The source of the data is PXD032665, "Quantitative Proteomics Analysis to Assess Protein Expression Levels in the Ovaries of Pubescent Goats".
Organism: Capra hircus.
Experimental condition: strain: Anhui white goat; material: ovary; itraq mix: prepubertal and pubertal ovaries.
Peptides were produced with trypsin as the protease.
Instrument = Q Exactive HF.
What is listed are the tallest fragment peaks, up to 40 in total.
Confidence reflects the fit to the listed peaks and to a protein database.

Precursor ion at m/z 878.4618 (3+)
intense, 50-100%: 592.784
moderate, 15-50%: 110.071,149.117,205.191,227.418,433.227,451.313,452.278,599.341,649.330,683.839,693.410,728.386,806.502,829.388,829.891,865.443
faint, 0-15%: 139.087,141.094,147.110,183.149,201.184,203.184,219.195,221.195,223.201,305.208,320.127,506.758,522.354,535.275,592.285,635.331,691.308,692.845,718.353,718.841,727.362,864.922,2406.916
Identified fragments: H immonium 110.071; cleaved tag 305.208; b4++ 433.227; y1 451.313; b1 452.278; b5++ 506.758; y2 522.354; b6++ 535.275; b7++ 592.784; b2 599.341; b8++ 649.330; b9-H2O++ 683.839; b9++ 692.845; y4 693.410; b10-H2O++ 727.362; b3 728.386; y5 806.502; b12++ 829.388; b12++ isotope 829.891; b13++ 864.922; b4 865.443
Best match: [iTRAQ8plex]-FFEHFGDLSSADAVLGNAK[iTRAQ8plex] 99%
Formula: C106[13C]14H181N29[15N]2O35
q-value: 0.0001
Neutral mass: 2632.364 Da
Residues the ladder does not order: S10-D12, G16-N17